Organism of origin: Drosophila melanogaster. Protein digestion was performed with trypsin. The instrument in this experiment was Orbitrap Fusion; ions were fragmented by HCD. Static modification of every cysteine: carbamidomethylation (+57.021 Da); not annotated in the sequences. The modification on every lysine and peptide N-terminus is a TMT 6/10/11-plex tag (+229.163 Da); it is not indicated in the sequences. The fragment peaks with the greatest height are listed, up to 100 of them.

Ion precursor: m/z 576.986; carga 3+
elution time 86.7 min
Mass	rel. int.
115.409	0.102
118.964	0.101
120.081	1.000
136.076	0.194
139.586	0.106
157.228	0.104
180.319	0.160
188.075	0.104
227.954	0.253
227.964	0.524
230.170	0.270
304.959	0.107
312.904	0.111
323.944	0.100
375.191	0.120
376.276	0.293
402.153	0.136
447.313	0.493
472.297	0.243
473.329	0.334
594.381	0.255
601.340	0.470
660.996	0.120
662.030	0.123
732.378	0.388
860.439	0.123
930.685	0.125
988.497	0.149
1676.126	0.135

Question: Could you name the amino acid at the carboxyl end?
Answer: It is lysine (K).

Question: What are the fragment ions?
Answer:
376.28  y1 +K
447.31  y2 +A
594.38  y3 +F
472.30  b2 +LE
601.34  b3 +E
732.38  b4 +M
860.44  b5 +Q
988.50  b6 +Q
120.08  Imm-F
230.17  intact tag

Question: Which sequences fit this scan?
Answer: {"LEEMQQFFAK": "99%"}